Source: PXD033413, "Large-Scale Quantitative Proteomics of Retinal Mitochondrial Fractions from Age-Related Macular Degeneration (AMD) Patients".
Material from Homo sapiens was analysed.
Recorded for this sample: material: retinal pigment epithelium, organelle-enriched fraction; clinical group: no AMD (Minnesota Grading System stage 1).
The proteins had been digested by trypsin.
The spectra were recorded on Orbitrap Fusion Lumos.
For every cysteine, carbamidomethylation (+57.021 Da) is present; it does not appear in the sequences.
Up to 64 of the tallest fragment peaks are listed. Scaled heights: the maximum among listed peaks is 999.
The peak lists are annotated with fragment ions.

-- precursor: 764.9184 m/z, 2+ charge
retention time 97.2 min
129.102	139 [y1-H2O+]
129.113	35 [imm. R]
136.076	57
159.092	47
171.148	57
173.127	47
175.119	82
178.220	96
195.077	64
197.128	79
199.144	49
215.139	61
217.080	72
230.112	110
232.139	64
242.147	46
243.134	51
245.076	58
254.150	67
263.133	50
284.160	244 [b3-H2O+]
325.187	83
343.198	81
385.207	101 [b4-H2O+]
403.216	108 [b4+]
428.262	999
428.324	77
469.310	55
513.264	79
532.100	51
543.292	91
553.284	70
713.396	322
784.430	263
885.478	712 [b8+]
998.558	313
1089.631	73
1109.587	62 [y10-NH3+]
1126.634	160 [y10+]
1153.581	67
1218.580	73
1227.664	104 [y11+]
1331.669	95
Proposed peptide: STLTPTQRESIPAK 60%